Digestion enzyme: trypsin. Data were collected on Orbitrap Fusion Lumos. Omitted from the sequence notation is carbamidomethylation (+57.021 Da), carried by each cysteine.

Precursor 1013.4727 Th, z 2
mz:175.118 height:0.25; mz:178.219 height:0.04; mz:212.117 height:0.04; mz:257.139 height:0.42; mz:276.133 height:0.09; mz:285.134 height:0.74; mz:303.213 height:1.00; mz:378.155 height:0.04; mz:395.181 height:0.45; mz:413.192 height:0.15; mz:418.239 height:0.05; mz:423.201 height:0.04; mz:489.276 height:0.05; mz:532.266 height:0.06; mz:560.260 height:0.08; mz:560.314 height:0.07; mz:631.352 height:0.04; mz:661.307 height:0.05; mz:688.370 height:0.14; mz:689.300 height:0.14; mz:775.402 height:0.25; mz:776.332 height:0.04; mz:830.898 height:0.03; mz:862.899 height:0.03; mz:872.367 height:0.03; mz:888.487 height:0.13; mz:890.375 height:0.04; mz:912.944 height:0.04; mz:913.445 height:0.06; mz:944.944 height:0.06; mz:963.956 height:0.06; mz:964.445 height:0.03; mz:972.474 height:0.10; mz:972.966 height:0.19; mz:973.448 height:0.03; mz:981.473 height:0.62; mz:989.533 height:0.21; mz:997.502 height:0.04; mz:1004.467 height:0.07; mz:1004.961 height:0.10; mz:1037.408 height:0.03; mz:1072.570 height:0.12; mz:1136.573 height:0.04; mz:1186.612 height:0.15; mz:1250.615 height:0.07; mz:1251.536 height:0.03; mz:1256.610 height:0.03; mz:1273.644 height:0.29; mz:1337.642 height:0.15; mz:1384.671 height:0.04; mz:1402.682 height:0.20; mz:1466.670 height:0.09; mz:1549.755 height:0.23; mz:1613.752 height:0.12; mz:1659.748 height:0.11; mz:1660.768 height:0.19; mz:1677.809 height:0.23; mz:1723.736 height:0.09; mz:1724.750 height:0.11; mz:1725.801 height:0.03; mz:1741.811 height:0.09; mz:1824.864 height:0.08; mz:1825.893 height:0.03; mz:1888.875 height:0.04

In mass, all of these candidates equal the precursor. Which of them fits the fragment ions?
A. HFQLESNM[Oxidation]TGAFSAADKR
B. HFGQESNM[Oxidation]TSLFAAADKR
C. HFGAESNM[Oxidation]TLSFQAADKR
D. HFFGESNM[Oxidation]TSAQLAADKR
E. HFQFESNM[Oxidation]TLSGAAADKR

E, which is HFQFESNM[Oxidation]TLSGAAADKR. b and y ions matched: 12 for A, 11 for B, 13 for C, 10 for D and 26 for E.

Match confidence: 99%
Fragment ions: y_1 = 175.118; a_2 = 257.139; FQ internal = 276.133; b_2 = 285.134; y_2 = 303.213; b_3-H2O = 395.181; b_3 = 413.192; y_3 = 418.239; FQF internal = 423.201; y_4 = 489.276; a_4 = 532.266; b_4 = 560.260; y_5 = 560.314; y_6 = 631.352; a_5 = 661.307; y_7 = 688.370; b_5 = 689.300; y_8 = 775.402; b_6 = 776.332; y_16-NH3 2+ = 862.899; b_7-H2O = 872.367; y_9 = 888.487; b_7 = 890.375; y_17-CH4SO 2+ = 912.944; y_17-CH4SO 2+ 13C = 913.445; y_17 2+ = 944.944; parent-CH4SO 2+ = 981.473; y_10 = 989.533; parent-H2O 2+ = 1004.467; parent-NH3 2+ = 1004.961; b_8 = 1037.408; y_11-CH4SO = 1072.570; y_11 = 1136.573; y_12-CH4SO = 1186.612; y_12 = 1250.615; b_10 = 1251.536; y_13-CH4SO = 1273.644; y_13 = 1337.642; y_14-CH4SO = 1402.682; y_15-CH4SO = 1549.755; y_15 = 1613.752; y_16-CH4SO = 1677.809; b_16 = 1723.736; b_16 13C = 1724.750; y_16 = 1741.811; y_17 = 1888.875